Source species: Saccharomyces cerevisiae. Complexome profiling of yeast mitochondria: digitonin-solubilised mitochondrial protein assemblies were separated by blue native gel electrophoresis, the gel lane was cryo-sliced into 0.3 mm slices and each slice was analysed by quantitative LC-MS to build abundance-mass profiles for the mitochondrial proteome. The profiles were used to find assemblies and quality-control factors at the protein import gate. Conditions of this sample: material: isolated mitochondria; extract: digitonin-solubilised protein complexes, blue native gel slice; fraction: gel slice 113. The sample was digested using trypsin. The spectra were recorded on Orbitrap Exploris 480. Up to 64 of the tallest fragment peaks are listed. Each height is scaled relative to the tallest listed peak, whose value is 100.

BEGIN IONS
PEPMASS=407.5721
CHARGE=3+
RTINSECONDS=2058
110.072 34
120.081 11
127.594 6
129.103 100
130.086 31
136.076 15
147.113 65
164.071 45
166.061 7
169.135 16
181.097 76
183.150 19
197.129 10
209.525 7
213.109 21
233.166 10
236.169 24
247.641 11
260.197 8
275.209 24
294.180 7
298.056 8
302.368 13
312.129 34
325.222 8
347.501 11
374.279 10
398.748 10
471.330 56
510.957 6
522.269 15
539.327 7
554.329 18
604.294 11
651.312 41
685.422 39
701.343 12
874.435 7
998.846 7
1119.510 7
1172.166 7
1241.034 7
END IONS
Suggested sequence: SSHPIEVPVKK
Probability correct: 99%
Not ruled out: none found
Calculated monoisotopic mass: 1219.6925 Da | Mass error: +1.6 ppm | Share of listed intensity explained: 50% | Bonds covered: 7 of 10 | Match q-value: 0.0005 | Organism: Saccharomyces cerevisiae | Stretches of unproven order: S1-H3, P4-I5
Marked peaks: 147.11 = y1; 275.21 = y2; 374.28 = y3; 471.33 = y4; 236.17 = y4^2+; 312.13 = b3; 522.27 = b5; 651.31 = b6; 129.10 = y1-18; 130.09 = y1-17; 325.22 = internal PVK; 110.07 = imm H